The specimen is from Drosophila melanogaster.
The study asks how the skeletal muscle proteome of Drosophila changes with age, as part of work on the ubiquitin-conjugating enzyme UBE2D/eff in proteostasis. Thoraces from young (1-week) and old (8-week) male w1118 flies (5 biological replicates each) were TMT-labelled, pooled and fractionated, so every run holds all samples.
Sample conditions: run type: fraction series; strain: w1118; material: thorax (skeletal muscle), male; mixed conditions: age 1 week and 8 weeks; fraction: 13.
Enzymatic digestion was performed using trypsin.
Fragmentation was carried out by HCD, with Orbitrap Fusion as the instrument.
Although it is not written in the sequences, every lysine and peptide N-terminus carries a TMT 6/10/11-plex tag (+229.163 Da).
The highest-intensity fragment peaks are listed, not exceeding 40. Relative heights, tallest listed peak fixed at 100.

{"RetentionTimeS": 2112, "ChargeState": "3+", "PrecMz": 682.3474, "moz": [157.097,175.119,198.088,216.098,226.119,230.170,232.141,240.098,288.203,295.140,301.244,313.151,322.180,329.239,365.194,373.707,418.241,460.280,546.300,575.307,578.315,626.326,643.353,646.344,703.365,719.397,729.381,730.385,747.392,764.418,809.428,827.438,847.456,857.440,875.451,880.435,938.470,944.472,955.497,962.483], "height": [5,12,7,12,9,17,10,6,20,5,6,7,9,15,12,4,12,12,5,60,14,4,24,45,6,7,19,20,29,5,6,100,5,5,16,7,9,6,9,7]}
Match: VMDATQSQQPSPQSVGR
Probability correct: 99%
Modifications: only the fixed ones | Formula: C81[13C]4H142N25[15N]O30S | Calculated monoisotopic mass: 2044.0210 Da | Precursor mass error: -0.3 ppm | Intensity explained: 87% | From protein: Rasputin (rin, Q9NH72) | Location: 2-18 | Observed mass: 2044.020 Da | Residues whose order the peaks leave open: S14-V15
Identified fragments:
  157.10 int VG
  175.12 y1
  198.09 int QS-18
  216.10 int QS
  226.12 int QP
  230.17 intact tag
  232.14 y2
  295.14 int QPS-18
  301.24 a1
  313.15 int QPS
  322.18 y6^2
  329.24 b1
  418.24 y4
  460.28 b2
  546.30 y5
  575.31 b3
  626.33 y6-17
  643.35 y6
  646.34 b4
  719.40 a5
  729.38 b5-18
  730.39 y7
  747.39 b5
  809.43 y8-18
  827.44 y8
  847.46 a6
  857.44 b6-18
  875.45 b6
  938.47 y9-17
  944.47 b7-18
  955.50 y9
  962.48 b7